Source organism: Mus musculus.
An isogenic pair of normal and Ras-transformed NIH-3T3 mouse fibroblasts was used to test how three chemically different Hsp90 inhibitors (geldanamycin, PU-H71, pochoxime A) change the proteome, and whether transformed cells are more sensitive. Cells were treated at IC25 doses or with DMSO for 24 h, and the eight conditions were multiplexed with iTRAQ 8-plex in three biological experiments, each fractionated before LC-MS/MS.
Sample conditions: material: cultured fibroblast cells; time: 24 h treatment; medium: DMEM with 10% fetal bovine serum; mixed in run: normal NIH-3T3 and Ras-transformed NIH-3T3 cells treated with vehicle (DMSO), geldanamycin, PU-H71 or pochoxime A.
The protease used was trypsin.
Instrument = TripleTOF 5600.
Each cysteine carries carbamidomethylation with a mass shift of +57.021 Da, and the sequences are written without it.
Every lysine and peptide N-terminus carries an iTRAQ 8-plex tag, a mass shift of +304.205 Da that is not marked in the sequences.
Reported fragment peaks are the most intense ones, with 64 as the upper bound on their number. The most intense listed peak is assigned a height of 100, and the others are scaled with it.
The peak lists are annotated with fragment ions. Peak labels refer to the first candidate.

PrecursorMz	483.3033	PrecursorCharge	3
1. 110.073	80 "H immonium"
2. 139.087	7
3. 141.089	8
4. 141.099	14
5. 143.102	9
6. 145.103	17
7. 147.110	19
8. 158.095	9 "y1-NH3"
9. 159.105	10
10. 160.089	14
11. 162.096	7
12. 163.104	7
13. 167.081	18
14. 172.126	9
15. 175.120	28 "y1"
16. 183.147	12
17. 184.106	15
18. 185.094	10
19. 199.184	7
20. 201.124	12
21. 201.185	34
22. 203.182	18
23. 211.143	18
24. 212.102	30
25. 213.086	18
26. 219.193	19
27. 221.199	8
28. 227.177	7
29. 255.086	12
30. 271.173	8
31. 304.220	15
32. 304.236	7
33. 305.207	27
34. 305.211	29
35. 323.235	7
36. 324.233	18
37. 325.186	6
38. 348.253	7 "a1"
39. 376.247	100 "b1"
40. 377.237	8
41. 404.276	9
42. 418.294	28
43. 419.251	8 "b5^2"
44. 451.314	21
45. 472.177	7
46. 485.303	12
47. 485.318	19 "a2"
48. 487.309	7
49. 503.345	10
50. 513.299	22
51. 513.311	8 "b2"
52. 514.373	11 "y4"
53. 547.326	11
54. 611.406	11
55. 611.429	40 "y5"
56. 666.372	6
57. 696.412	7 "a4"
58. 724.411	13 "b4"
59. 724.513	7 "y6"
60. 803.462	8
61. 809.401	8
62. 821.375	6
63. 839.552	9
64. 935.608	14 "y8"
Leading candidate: AHPNLPILIR
Confidence in the match: confident
Modified residues: only the fixed ones
Calculated mass: 1446.8978 Da
Intensity explained: 35%
Bond coverage: 6 of 9
Protein: NADH dehydrogenase [ubiquinone] 1 alpha subcomplex subunit 2 (Ndufa2, Q9CQ75)
Location: 47-56
Species: Mus musculus